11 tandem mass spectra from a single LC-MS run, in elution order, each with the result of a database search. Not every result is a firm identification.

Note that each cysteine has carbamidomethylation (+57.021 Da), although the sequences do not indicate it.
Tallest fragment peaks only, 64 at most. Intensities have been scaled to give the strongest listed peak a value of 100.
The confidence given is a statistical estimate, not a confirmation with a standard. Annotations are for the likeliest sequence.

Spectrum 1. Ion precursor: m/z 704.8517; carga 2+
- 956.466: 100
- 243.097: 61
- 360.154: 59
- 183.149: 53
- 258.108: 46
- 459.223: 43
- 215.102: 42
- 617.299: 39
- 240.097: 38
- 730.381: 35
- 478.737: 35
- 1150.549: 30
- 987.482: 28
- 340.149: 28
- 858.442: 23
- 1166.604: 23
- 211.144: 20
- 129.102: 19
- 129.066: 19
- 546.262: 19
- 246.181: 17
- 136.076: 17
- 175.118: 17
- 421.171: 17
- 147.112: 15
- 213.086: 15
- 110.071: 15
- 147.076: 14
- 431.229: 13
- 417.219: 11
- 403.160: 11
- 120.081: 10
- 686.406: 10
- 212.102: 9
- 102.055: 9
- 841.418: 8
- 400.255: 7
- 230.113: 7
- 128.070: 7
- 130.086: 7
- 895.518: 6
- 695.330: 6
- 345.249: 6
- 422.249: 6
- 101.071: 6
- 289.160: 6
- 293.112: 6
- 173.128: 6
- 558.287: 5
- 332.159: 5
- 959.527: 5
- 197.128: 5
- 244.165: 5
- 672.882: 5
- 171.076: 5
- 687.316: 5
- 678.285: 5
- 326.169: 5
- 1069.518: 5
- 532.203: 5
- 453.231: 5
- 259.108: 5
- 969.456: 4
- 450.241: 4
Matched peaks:
102.055  imm(E)
129.102  y1-18
130.086  y1-17
147.112  y1
215.102  a2
243.097  b2
246.181  y2
340.149  b3
400.255  y4
453.231  b4
478.737  y9(2+)
956.466  y9
1166.604  y11
Leading candidate: (+26.02)-SEPIPESNEGPVK
Posterior probability: 80%
Next best: none close
Measured neutral mass: 1407.689 Da

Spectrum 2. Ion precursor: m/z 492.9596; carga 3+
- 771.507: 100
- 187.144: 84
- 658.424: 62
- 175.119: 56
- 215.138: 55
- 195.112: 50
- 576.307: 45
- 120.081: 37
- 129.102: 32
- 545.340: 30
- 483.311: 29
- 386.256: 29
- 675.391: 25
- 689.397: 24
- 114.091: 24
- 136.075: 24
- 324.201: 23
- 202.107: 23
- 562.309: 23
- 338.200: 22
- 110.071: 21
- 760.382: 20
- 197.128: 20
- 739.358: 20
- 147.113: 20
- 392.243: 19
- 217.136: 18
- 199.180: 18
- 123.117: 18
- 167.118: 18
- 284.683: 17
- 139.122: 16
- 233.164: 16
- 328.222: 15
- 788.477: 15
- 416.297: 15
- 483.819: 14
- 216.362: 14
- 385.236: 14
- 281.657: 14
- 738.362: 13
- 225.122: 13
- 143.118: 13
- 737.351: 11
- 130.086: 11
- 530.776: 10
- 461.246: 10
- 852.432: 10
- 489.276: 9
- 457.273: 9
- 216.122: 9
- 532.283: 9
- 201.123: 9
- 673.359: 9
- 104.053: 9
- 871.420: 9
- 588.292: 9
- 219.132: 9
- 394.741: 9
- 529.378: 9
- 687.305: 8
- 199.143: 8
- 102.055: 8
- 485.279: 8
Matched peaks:
102.055  imm(E)
110.071  imm(H)
175.119  y1
217.136  b3(2+)
281.657  b4(2+)
338.200  b5(2+)
394.741  b6(2+)
489.276  y4
562.309  b4
576.307  y5
675.391  b5
689.397  y6
788.477  b6
Leading candidate: (+26.02)-LRHEILLSQSVR
Posterior probability: 45%
Next best: none close
Measured neutral mass: 1475.857 Da

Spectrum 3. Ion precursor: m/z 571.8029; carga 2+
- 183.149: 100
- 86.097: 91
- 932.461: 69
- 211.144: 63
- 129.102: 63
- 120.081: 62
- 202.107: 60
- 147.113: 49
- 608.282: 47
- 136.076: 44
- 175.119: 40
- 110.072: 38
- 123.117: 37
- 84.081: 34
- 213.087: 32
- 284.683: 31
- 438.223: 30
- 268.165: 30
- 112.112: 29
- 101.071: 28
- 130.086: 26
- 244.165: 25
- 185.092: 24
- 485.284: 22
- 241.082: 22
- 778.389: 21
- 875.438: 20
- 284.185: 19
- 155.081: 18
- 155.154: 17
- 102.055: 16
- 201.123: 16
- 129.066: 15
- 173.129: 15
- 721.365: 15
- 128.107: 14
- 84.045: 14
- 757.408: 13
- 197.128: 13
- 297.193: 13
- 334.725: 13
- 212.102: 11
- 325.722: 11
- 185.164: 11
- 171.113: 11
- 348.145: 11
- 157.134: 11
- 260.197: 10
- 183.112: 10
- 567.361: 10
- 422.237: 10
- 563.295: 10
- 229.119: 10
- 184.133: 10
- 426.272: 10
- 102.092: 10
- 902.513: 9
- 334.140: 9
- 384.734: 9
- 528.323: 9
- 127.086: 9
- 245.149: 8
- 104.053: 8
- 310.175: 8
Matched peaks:
86.097  imm(L/I)
112.112  a1
175.119  y1
183.149  a2
211.144  b2
212.102  internal-GPG
268.165  b3
422.237  b5
438.223  y8(2+)
563.295  precursor-17(2+)
608.282  y5
721.365  y6
778.389  y7
875.438  y8
932.461  y9
Leading candidate: (+26.02)-IAGPGLSSCVR
Posterior probability: 85%
Next best: none close
Mass error: -0.1 ppm
Share of listed intensity explained: 37%
Measured neutral mass: 1141.591 Da

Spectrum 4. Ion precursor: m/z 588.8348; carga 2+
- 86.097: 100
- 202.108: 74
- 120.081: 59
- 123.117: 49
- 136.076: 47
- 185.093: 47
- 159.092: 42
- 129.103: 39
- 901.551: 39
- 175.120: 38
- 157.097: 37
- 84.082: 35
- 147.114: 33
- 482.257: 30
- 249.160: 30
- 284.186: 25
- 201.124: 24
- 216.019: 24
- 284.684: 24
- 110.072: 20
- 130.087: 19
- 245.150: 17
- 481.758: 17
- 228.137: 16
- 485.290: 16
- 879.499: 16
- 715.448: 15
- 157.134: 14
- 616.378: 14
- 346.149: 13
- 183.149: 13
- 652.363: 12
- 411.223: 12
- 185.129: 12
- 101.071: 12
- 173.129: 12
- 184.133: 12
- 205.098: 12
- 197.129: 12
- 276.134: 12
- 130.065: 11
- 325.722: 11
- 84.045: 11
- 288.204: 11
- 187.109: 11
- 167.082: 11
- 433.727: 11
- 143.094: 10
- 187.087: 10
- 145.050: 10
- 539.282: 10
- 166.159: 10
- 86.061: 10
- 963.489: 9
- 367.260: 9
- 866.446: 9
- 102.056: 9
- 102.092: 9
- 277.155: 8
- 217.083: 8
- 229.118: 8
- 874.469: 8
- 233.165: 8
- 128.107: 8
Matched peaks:
84.045  imm(Q-17)
84.082  imm(K-17)
86.061  a1
86.097  imm(L/I)
101.071  imm(Q)
129.103  y1-18
130.087  y1-17
136.076  imm(Y)
147.114  y1
157.097  a2
167.082  b2-18
185.093  b2
411.223  y3
539.282  y4
652.363  y5
879.499  y7
Leading candidate: (+42.01)-AAINLIQYTK
Posterior probability: 80%
Next best: none close
Measured neutral mass: 1175.655 Da

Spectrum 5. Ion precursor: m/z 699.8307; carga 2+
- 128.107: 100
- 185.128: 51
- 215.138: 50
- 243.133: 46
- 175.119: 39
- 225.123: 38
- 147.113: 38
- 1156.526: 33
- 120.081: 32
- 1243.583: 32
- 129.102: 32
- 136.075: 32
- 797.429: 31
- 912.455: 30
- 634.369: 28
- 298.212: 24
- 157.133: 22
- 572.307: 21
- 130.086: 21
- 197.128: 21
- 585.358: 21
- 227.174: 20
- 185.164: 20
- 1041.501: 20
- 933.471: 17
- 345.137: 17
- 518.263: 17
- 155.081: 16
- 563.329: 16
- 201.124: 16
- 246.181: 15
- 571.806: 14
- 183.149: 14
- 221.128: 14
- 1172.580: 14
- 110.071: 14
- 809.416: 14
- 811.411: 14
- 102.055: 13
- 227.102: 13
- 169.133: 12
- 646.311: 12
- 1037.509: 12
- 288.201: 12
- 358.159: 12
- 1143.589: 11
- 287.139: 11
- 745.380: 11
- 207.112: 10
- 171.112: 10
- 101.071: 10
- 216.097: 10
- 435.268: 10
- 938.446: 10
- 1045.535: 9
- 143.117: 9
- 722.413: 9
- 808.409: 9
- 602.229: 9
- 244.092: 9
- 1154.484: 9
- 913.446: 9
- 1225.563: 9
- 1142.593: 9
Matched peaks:
101.071  imm(Q)
102.055  imm(E)
120.081  imm(F)
128.107  a1
136.075  imm(Y)
175.119  y1
215.138  a2
225.123  b2-18
243.133  b2
288.201  y2
358.159  b3
435.268  y3
563.329  y4
602.229  b5
634.369  y5
797.429  y6
912.455  y7
1041.501  y8
1156.526  y9
Leading candidate: (+42.01)-LSDEDYAQFIR
Posterior probability: 85%
Next best: none close
Mass error: +0.4 ppm
Share of listed intensity explained: 44%
Measured neutral mass: 1397.647 Da

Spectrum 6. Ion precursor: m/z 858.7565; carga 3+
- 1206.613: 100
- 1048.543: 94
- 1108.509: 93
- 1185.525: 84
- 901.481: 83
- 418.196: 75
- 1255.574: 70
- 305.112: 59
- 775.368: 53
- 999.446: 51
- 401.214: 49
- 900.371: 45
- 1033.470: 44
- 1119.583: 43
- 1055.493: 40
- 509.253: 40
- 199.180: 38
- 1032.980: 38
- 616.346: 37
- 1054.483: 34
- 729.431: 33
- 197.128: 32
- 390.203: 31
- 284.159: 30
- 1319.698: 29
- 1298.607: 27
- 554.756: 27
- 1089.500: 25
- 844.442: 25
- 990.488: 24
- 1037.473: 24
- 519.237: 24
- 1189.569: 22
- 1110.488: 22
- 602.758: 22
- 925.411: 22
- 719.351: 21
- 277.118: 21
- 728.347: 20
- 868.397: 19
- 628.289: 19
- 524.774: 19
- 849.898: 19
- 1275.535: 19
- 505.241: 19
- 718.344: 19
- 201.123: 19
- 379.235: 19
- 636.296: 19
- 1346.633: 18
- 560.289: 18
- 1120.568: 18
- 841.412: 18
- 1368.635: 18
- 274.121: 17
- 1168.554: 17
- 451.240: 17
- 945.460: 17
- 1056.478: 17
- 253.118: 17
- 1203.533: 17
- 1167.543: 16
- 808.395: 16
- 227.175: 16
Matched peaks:
197.128  b2
199.180  internal-IL-28
201.123  internal-SI
227.175  internal-IL
284.159  b3
379.235  b4-18
401.214  y3
451.240  y8(2+)
519.237  b9(2+)
524.774  y9(2+)
554.756  b10(2+)
560.289  y10(2+)
616.346  y5
628.289  b11(2+)
719.351  b13-18(2+)
728.347  b13(2+)
729.431  y6
844.442  y7
901.481  y8
1032.980  y18(2+)
1037.473  b9
1048.543  y9
1089.500  y19(2+)
1108.509  b10
1119.583  y10
1189.569  y21(2+)
1206.613  y11
1255.574  b11
1319.698  y12
1368.635  b12
Leading candidate: (+26.02)-VASILHDDCAFLSAFGDLSKPER
Posterior probability: 35%
Next best: none close
Measured neutral mass: 2573.248 Da

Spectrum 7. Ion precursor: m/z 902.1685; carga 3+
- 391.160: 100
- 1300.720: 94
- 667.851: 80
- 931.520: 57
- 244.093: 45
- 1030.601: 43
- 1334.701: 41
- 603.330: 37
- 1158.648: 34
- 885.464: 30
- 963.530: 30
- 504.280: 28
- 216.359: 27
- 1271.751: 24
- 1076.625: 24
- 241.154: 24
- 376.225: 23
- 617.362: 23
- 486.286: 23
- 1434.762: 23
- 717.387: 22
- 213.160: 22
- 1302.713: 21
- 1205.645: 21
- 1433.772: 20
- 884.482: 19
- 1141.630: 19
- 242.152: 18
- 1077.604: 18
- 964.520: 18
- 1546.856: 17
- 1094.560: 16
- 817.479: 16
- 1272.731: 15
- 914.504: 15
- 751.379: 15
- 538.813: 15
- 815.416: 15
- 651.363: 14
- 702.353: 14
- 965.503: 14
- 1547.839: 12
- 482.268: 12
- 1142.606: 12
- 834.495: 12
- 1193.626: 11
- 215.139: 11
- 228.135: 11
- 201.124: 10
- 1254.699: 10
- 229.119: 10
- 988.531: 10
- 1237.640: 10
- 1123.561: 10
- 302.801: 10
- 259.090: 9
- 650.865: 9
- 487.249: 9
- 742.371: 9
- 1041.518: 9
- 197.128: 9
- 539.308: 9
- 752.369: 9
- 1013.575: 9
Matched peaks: -
Leading candidate: not identified
Measured neutral mass: 2703.484 Da

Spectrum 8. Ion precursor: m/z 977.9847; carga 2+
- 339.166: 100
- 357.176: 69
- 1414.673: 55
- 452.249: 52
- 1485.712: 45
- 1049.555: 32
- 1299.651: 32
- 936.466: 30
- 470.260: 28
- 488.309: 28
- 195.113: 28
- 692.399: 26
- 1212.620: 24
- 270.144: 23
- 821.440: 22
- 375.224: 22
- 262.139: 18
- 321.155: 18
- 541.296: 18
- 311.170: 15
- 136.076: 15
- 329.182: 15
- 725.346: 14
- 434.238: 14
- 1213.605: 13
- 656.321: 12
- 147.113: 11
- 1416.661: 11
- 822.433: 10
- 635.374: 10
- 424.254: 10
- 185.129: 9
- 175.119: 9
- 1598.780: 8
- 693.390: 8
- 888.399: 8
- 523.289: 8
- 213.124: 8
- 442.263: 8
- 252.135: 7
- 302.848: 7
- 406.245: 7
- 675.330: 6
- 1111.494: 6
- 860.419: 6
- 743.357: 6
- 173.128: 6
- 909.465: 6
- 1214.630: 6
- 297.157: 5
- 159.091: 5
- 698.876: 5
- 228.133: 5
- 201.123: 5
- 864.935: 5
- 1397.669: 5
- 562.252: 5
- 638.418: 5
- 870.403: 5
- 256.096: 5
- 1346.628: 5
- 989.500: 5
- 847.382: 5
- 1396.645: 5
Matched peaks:
136.076  imm(Y)
147.113  y1
173.128  internal-SL-28
185.129  a2
195.113  b2-18
201.123  internal-SL
213.124  b2
252.135  b3-18
262.139  y2
270.144  b3
329.182  a4
339.166  b4-18
357.176  b4
375.224  y3
442.263  a5
452.249  b5-18
470.260  b5
488.309  y4
523.289  b6-18
541.296  b6
635.374  y5
656.321  b7
692.399  y6
725.346  b8-18
743.357  b8
821.440  y7
936.466  y8
1049.555  y9
1212.620  y10
1299.651  y11
1414.673  y12
1485.712  y13
1598.780  y14
Leading candidate: (+42.01)-LGGSLADSYLDEGFLLDK
Posterior probability: 90%
Next best: none close
Mass error: -1.2 ppm
Share of listed intensity explained: 78%
Measured neutral mass: 1953.955 Da

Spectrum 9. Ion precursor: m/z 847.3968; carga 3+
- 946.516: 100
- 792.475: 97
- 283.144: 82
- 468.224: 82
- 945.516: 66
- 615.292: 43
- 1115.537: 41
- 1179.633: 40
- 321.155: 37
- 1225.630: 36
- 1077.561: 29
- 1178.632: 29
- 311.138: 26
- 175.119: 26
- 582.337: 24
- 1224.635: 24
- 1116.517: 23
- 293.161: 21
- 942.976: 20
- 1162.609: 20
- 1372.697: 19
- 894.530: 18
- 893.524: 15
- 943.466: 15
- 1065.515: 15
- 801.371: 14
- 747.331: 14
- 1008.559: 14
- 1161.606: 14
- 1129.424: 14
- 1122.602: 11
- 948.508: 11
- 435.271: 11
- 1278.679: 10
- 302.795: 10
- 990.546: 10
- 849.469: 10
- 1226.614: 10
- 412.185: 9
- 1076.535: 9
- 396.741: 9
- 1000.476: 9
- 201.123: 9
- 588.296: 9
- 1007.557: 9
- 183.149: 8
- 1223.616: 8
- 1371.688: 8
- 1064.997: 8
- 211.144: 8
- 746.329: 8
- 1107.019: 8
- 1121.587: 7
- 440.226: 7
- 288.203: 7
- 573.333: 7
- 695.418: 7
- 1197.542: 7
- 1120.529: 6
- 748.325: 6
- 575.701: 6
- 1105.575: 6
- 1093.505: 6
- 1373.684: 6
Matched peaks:
175.119  y1
283.144  a2
288.203  y2
311.138  b2
396.741  y6(2+)
412.185  b3
435.271  y3
582.337  y4
695.418  y5
792.475  y6
893.524  y7
942.976  y16(2+)
990.546  y8-17
1000.476  y17(2+)
1007.557  y8
1064.997  y18(2+)
1107.019  y19-17(2+)
1115.537  y19(2+)
1161.606  y10-17
1178.632  y10
1179.633  y10 iso1
Leading candidate: FYTEDGNWDLVGNNTPIFFIR with a sodium ion in place of a proton (+21.982 Da); the site is not settled
Posterior probability: 90%
Next best: none close
Measured neutral mass: 2539.169 Da

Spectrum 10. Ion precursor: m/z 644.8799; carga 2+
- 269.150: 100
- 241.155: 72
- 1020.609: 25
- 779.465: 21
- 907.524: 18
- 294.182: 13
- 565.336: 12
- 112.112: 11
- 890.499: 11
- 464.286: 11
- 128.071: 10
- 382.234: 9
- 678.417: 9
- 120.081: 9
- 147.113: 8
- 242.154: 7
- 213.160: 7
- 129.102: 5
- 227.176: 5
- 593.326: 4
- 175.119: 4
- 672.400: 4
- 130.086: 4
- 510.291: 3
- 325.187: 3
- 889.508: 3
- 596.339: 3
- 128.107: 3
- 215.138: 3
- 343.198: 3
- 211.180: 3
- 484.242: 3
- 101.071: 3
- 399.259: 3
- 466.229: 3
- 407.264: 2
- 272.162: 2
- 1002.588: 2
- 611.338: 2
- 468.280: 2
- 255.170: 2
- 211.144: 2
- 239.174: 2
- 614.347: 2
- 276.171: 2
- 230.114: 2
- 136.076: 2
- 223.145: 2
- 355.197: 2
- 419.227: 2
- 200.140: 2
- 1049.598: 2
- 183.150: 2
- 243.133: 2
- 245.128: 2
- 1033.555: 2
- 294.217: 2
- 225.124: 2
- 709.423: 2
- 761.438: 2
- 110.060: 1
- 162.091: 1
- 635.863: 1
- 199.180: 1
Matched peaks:
101.071  imm(Q)
112.112  a1
120.081  imm(F)
129.102  y1-18
130.086  y1-17
147.113  y1
215.138  internal-TL
225.124  internal-EI-18
230.114  internal-QT
241.155  a2
243.133  internal-EI
269.150  b2
272.162  internal-LTG
276.171  y2-18
294.182  y2
325.187  internal-IQT-18
343.198  internal-IQT
382.234  b3
407.264  y3
419.227  internal-TGLF
464.286  y4
510.291  b4
565.336  y5
593.326  b5-18
611.338  b5
678.417  y6
779.465  y7
889.508  y8-18
890.499  y8-17
907.524  y8
1020.609  y9
Leading candidate: (+26.02)-IEIQTLTGLFK
Posterior probability: 80%
Next best: none close
Measured neutral mass: 1287.745 Da

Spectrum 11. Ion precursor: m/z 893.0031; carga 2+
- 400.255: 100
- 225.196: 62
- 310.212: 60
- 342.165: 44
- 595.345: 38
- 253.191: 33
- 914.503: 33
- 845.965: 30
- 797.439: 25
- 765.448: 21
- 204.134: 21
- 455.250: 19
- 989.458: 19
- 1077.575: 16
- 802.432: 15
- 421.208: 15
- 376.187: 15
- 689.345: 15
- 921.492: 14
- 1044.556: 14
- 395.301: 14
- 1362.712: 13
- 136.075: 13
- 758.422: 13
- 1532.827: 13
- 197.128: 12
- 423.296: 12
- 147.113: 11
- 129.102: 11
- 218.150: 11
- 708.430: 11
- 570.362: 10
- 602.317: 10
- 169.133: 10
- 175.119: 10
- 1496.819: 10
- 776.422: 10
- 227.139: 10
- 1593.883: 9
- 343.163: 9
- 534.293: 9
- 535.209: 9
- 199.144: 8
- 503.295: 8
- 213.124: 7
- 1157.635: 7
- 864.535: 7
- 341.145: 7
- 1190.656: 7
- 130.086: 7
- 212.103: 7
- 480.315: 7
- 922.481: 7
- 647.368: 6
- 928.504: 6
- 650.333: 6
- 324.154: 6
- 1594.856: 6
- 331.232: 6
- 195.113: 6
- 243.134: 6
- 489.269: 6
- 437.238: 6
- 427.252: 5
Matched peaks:
129.102  y1-18
130.086  y1-17
136.075  imm(Y)
147.113  y1
169.133  internal-PV-28
197.128  internal-PV
204.134  y2
225.196  a2
253.191  b2
310.212  b3
343.163  internal-GLGD
395.301  a4
400.255  y4
423.296  b4
480.315  b5
570.362  y6
595.345  b6
708.430  b7
758.422  y8
765.448  b8
921.492  y9
1077.575  y11
1190.656  y12
1362.712  y14
1532.827  y16
Leading candidate: (+26.02)-ILGLGDLGVYGMGIPVGK
Posterior probability: 90%
Next best: none close
Mass error: +0.6 ppm
Share of listed intensity explained: 54%
Measured neutral mass: 1783.992 Da

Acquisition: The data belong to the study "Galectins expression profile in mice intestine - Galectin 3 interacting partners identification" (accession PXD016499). The sample analysed here came from Mus musculus. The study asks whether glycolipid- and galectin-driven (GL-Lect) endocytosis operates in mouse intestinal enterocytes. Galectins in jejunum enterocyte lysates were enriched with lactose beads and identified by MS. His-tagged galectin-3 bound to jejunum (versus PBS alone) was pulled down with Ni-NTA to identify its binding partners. Recorded for this sample: strain: C57BL/6; material: jejunum enterocytes. The digest was prepared with trypsin. Fragment ions were generated by HCD.